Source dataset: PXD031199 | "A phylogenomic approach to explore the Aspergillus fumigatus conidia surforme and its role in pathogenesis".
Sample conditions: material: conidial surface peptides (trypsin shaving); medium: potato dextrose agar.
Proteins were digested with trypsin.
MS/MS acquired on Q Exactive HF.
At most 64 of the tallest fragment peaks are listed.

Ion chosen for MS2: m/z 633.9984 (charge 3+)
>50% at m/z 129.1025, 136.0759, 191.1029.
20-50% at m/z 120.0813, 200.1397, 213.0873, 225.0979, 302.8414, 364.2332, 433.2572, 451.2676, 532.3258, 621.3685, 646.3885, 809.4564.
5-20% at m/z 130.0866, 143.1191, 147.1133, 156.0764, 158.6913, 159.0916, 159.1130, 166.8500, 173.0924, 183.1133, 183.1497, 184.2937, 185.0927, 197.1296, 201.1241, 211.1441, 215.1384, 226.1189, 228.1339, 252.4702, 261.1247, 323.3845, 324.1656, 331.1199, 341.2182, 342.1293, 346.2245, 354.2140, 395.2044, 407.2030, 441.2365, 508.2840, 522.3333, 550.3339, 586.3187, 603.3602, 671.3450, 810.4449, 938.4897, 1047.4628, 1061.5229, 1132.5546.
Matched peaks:
ion	m/z
y2 +TA	191.1029
y6	646.3885
y7 +Y	809.4564
y8 +E	938.4897
b3 +LLH	364.2332
b4 +S	451.2676
b5 +V	550.3339
b6 +A	621.3685
y2-H2O	173.0924
b3-H2O	346.2245
b4-H2O	433.2572
b5-H2O	532.3258
b6-H2O	603.3602
internal-PD-CO	185.0927
internal-IT-H2O	197.1296
internal-PD	213.0873
internal-IT	215.1384
internal-HS	225.0979
internal-HSV	324.1656
internal-PDE	342.1293
internal-HSVA	395.2044
internal-YSR	407.2030
Imm-Y	136.0759
Likeliest peptide: LLHSVAPDEEYSRVITA
Match probability: 99%
PTMs: none
Elemental formula: C84H134N22O28
Intensity explained: 55%
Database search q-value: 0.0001
Neutral mass: 1898.973 Da
Peptide ends: one end was not made by the enzyme
Order taken from the database: L1-H3, P7-E9, S12-I15, T16-A17